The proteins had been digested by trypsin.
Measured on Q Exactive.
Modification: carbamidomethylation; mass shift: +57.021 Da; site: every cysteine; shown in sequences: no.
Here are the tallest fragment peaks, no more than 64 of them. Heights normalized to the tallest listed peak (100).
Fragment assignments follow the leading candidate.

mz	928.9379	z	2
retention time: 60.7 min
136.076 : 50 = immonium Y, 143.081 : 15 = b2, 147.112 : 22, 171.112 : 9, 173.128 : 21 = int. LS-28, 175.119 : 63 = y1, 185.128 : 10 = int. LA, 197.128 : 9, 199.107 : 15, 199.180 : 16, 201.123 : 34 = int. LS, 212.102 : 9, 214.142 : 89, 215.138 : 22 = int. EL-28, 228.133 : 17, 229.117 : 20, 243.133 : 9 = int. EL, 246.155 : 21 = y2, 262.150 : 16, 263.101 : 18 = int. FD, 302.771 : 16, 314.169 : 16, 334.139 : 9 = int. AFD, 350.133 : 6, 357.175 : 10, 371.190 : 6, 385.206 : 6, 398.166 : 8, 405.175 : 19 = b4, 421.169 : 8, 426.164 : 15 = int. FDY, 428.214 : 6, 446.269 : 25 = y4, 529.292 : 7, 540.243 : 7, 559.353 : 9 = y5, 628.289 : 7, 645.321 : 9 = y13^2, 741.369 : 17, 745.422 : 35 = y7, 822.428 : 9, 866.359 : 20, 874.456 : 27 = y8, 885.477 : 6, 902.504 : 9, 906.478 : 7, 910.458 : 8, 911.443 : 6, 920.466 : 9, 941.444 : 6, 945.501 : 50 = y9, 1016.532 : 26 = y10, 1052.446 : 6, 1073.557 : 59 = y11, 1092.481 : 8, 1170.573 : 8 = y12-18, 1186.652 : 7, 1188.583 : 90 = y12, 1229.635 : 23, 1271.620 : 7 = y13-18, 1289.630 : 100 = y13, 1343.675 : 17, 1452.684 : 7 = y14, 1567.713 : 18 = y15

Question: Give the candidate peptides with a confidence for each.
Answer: {"AAFDYTDGAAEGELSLAR": 0.99}

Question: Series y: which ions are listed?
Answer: y1, y2, y4, y5, y7, y8, y9, y10, y11, y12, y13, y14 and y15.

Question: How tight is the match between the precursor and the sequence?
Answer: m/z calculated: 928.9367. Resulting error: +1.3 ppm.

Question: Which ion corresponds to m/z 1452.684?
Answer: The peak at m/z 1452.684 is y14: the last 14 residues (YTDGAAEGELSLAR), charge 1+.

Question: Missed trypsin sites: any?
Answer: None.